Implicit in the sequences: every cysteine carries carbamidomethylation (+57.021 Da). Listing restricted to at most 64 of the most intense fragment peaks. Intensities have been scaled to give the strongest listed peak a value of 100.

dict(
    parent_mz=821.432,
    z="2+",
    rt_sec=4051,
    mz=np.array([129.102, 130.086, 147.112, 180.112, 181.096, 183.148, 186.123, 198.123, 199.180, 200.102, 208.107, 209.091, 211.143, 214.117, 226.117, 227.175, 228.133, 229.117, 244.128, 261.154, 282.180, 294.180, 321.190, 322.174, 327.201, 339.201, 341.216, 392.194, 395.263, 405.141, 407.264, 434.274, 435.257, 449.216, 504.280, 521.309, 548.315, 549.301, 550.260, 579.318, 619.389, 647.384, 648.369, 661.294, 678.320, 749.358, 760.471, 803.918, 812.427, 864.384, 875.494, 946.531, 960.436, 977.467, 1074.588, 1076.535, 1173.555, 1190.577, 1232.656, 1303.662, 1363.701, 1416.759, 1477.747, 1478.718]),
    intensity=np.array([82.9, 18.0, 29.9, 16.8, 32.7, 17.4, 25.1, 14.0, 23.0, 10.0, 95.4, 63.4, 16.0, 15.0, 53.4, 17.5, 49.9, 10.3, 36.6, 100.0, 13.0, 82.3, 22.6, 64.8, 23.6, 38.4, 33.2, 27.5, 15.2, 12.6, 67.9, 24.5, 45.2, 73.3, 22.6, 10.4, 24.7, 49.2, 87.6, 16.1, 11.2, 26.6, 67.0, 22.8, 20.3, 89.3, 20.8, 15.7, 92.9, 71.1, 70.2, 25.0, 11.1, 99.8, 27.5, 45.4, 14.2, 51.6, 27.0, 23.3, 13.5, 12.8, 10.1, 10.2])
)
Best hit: QPILNVLDAQTGMNK (firm)
Calculated monoisotopic mass: 1640.8556 Da
Bonds covered: 13 of 14
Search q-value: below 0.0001
Protein's organism: Nitrospira moscoviensis
Neutral mass: 1640.849 Da
Assignments:
* 129.10 = y1-H2O
* 130.09 = y1-NH3
* 147.11 = y1
* 183.15 = PI-CO internal
* 186.12 = NV-CO internal
* 198.12 = a2
* 199.18 = IL-CO internal
* 200.10 = AQ internal
* 208.11 = b2-H2O
* 209.09 = b2-NH3
* 211.14 = PI internal
* 214.12 = NV internal
* 226.12 = b2
* 227.18 = IL internal
* 228.13 = LN internal
* 229.12 = LD internal
* 244.13 = y2-NH3
* 261.15 = y2
* 321.19 = b3-H2O
* 322.17 = b3-NH3
* 327.20 = LNV internal
* 339.20 = b3
* 341.22 = ILN internal
* 392.19 = y3
* 434.27 = b4-H2O
* 435.26 = b4-NH3
* 449.22 = y4
* 548.32 = b5-H2O
* 549.30 = b5-NH3
* 550.26 = y5
* 647.38 = b6-H2O
* 648.37 = b6-NH3
* 661.29 = y6-NH3
* 678.32 = y6
* 749.36 = y7
* 760.47 = b7-H2O
* 812.43 = prec-H2O^2+
* 864.38 = y8
* 875.49 = b8-H2O
* 946.53 = b9-H2O
* 960.44 = y9-NH3
* 977.47 = y9
* 1074.59 = b10-H2O
* 1076.54 = y10
* 1173.56 = y11-NH3
* 1190.58 = y11
* 1232.66 = b12-H2O
* 1303.66 = y12
* 1363.70 = b13-H2O
* 1477.75 = b14-H2O
* 1478.72 = b14-NH3

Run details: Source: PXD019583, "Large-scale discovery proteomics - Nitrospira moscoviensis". The specimen is from Nitrospira moscoviensis. Sample details: run type: fraction series; strain: M-1; genome: NZ_CP011801.1; material: cells; medium: NOB mineral salts medium with nitrite; setting: membrane bioreactor, steady state; extract: soluble protein fraction, high pH reversed-phase fractionated; fraction: high pH fraction 8. Proteolytic enzyme: trypsin. These spectra were measured on Q Exactive.